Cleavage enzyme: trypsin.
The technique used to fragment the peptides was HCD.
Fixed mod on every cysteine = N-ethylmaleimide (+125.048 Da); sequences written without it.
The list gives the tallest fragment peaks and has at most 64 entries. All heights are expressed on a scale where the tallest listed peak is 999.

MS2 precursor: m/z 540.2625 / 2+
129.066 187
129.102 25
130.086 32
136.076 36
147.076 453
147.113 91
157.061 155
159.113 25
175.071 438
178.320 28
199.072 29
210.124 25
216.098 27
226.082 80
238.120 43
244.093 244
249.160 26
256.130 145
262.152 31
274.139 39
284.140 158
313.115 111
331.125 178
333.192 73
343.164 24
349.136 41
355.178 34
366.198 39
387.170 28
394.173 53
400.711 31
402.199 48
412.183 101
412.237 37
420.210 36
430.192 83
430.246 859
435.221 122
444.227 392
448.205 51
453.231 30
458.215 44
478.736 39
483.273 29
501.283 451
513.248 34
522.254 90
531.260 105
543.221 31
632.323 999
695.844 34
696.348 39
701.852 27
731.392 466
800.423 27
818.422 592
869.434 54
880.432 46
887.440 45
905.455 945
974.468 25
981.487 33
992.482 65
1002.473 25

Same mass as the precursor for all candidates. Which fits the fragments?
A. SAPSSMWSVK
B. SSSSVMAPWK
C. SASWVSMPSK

Option B.

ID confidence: 99%
Ion assignments: y(5)+ 632.323, y(8)+ 905.455, y(3)+ 430.246, y(7)+ 818.422, y(6)+ 731.392, a(2)+ 147.076, y(4)+ 501.283, b(2)+ 175.071, y(8)-H2O++ 444.227, b(3)-H2O+ 244.093, b(4)-H2O+ 331.125, internal PW 284.140, b(2)-H2O+ 157.061, internal SSV-H2O 256.130, precursor-H2O++ 531.260, y(1)+ 147.113, b(5)-H2O+ 430.192, y(2)+ 333.192, y(9)+ 992.482, b(5)+ 448.205, y(8)-H2O+ 887.440, b(4)+ 349.136, internal SSV 274.139, y(6)++ 366.198, y(3)-H2O+ 412.237, a(5)+ 420.210, internal APW 355.178, y(1)-NH3+ 130.086, y(7)-H2O++ 400.711, y(8)++ 453.231, y(4)-H2O+ 483.273, y(9)-H2O+ 974.468, y(1)-H2O+ 129.102